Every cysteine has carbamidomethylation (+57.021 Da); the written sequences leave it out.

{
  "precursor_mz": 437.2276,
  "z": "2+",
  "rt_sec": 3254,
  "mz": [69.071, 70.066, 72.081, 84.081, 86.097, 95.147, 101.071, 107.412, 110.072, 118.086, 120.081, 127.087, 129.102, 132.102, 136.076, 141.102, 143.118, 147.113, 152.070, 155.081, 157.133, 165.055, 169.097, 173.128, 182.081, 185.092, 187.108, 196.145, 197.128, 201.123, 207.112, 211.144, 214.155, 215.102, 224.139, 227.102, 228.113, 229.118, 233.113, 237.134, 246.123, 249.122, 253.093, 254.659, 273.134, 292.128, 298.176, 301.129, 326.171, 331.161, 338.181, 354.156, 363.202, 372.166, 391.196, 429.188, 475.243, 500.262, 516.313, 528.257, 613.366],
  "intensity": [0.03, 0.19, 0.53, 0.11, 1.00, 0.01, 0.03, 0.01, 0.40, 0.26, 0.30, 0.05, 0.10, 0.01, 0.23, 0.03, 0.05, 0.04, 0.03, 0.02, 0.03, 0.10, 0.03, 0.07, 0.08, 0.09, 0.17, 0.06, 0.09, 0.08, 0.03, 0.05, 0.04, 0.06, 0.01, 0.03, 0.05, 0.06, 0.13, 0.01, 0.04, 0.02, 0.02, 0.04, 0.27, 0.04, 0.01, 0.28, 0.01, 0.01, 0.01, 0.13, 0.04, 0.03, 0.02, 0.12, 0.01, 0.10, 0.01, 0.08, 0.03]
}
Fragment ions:
118.086  y1
233.113  y2
301.129  b2
372.166  b3
429.188  b4
528.257  b5
215.102  y2-H2O
354.156  b3-H2O
273.134  a2
500.262  a5
201.123  internal LD-CO
229.118  internal LD
292.128  internal YAG
391.196  internal YAGV
72.081  Imm-V
86.097  Imm-L/I
110.072  Imm-H
136.076  Imm-Y
Leading candidate: HYAGVLDV - 98%
Mods: none | Monoisotopic mass: 872.4392 Da | Precursor mass error: +1.6 ppm | Matched intensity: 63% | Backbone bonds with an ion: 6 of 7 | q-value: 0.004 | Species: Saccharomyces cerevisiae | Precursor neutral mass: 872.441 Da | Peptide ends: one end was not made by the enzyme | Stretches of unproven order: H1-Y2

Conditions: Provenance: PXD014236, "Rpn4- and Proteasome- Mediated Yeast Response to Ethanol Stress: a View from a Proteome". Sample organism: Saccharomyces cerevisiae. Baker's yeast strains (wild type, RPN4 deletion, and reduced-proteasome PRE1 promoter mutant) were exposed briefly to ethanol. The proteomes were compared to see how the ubiquitin-proteasome system and Rpn4 shape the ethanol stress response. Conditions of this sample: medium: YPD. Protein digestion was performed with trypsin. Instrument of acquisition: Q Exactive HF.